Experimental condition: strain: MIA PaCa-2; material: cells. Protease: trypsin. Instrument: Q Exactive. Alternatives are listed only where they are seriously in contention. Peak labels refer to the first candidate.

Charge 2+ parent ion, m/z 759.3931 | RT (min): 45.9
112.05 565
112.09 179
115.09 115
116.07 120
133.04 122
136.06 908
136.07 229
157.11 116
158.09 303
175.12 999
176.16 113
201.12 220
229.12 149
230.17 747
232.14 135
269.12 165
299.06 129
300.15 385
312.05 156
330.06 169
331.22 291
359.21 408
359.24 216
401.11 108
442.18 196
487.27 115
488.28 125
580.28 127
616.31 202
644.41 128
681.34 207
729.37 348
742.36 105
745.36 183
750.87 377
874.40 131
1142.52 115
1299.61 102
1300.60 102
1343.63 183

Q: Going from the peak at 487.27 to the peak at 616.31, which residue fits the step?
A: It works out to 129.04, which fits glutamate (E) (residue mass 129.04).

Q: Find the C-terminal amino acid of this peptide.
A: Arginine, written R.

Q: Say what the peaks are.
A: y1 175.12, y3 359.24, y4 488.28, b1 359.21, b2 487.27, b3 616.31, b4 745.36, b5 874.40, y1-H2O 157.11, y1-NH3 158.09, b7-NH3 1142.52, a1 331.22, precursor-NH3^2 750.87, R-NH3 immonium 112.09, tag ion 230.17

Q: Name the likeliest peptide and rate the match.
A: (tmt)-EQEEEREAIR
Confidence: high, 99%
Close rivals: nothing close

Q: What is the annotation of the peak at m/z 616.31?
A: m/z 616.31 represents b3, namely the first 3 residues (EQE), charge 1+.

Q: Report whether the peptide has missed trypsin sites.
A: Yes, 1; the enzyme did not cut after R6.

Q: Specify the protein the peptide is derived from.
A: FAS-associated factor 1 (FAF1, Q9UNN5), residues 545 to 554.